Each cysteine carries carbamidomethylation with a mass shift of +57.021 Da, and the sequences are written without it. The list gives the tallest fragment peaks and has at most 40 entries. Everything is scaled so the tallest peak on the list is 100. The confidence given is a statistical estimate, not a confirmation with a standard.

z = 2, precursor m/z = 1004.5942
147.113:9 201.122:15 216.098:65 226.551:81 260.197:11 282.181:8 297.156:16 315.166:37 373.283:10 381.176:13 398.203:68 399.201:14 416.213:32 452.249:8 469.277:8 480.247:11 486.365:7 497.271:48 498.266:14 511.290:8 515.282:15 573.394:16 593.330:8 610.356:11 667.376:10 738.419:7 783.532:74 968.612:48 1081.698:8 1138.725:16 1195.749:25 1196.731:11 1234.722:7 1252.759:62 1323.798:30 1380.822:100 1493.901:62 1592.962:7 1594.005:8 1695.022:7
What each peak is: 147.113 = y1 +K; 260.197 = y2 +L; 373.283 = y3 +L; 486.365 = y4 +L; 573.394 = y5 +S; 783.532 = y7 +PL; 968.612 = y9 +GQ; 1081.698 = y10 +I; 1138.725 = y11 +G; 1195.749 = y12 +G; 1252.759 = y13 +G; 1323.798 = y14 +A; 1380.822 = y15 +G; 1493.901 = y16 +L; 1592.962 = y17 +V; 216.098 = b2 +TN; 315.166 = b3 +V; 416.213 = b4 +T; 515.282 = b5 +V; 297.156 = b3-18; 398.203 = b4-18; 497.271 = b5-18; 610.356 = b6-18; 667.376 = b7-18; 738.419 = b8-18; 201.122 = internal-VT
ID: TNVTVLGAGGGIGQPLSLLLK (0.99)
Modified residues: none; Chemical formula: C90H158N24O27; Theoretical neutral mass: 2007.1728 Da; Share of listed intensity explained: 80%; Cleavages seen: 17 of 20; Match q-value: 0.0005; Measured neutral mass: 2007.174 Da; Cleavage: one end was not made by the enzyme; Order taken from the database: T1-N2, G13-Q14, P15-L16

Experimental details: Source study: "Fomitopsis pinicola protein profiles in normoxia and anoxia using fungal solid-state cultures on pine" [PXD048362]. Derived from Fomitopsis pinicola. The digest was prepared with trypsin. Analysis was carried out on Orbitrap Exploris 480.